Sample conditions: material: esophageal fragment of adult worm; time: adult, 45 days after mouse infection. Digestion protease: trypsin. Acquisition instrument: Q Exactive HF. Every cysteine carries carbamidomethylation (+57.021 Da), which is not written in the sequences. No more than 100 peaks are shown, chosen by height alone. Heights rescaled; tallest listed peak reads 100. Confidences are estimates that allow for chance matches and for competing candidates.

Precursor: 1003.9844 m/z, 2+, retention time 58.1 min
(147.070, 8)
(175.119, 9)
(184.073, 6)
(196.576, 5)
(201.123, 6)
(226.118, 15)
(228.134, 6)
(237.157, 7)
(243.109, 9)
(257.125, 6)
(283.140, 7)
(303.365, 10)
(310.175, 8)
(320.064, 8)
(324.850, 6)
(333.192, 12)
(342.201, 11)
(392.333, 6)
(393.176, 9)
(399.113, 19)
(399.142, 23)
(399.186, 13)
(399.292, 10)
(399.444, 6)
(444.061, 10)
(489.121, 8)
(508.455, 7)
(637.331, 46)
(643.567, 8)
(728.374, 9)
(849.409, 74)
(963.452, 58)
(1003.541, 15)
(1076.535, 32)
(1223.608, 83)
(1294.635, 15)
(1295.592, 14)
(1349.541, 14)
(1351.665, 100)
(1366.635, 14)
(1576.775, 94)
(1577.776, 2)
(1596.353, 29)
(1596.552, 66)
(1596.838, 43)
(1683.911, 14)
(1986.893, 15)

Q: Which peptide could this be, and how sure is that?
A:
1. STQNPQGAFLNPDFSVER - confident, 99%

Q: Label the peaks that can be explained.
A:
175.119,y1
226.118,int PQ
228.134,int LN
243.109,int QN
257.125,int QGA
283.140,int PQG
637.331,y5
849.409,y7
963.452,y8
1076.535,y9
1223.608,y10
1294.635,y11
1351.665,y12
1576.775,y14
1577.776,y14 M+1

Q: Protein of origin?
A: BAT2_N domain-containing protein (A0A5K4FG55), residues 634 to 651; number of other genes with the same peptide: 1.